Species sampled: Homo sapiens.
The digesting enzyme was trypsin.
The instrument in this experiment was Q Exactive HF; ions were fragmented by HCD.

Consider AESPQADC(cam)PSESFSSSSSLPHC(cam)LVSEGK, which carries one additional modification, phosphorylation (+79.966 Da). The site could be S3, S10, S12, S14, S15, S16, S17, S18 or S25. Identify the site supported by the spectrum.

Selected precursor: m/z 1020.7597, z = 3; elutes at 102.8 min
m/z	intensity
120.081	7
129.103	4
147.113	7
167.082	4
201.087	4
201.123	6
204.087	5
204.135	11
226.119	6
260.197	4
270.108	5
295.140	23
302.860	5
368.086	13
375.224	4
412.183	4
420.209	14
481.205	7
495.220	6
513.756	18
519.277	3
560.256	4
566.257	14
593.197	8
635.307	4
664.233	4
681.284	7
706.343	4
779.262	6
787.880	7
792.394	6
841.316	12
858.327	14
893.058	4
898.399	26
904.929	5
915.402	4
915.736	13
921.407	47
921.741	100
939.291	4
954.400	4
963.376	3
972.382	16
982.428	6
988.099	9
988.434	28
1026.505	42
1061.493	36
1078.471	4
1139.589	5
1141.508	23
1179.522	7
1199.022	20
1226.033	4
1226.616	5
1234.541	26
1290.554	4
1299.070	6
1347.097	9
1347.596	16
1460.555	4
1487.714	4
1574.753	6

The ion evidence from y20^2+ at 1061.493, y21^2+ at 1141.508 and y23^2+ at 1234.541 matches a modified S3 and not a modification on S10. It is S3, and not S12, that fits y20^2+ at 1061.493, y21^2+ at 1141.508 and y23^2+ at 1234.541. The ions y20^2+ at 1061.493, y21^2+ at 1141.508 and y23^2+ at 1234.541 fit S3 and not S14. Result: site S3, AES(ph)PQADC(cam)PSESFSSSSSLPHC(cam)LVSEGK.

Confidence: 0.99
Fragment annotation: 1026.505 = y9, 1061.493 = y20^2+, 988.434 = prec-H3PO4^3+ M+1, 898.399 = y25^3+, 1234.541 = y23^2+, 1141.508 = y21^2+, 1199.022 = y22^2+, 513.756 = y9^2+, 1347.596 = y25^2+ M+1, 566.257 = b6-H3PO4, 420.209 = y4, 368.086 = b3, 841.316 = b8-H3PO4, 204.135 = y2, 988.099 = prec-H3PO4^3+, 1347.097 = y25^2+, 593.197 = b5, 147.113 = y1, 787.880 = y15^2+, 120.081 = imm F, 681.284 = b7-H3PO4, 779.262 = b7, 792.394 = y7, 226.119 = int. PQ, 1574.753 = y15, 201.123 = int. SL, 495.220 = b5-H3PO4, 904.929 = y17^2+, 270.108 = b3-H3PO4, 1226.616 = y11, 1139.589 = y10, 664.233 = b6, 412.183 = int. PQAD, 1226.033 = y23-NH3^2+, 1487.714 = y14, 129.103 = y1-H2O, 201.087 = b2, 939.291 = b8, 519.277 = y5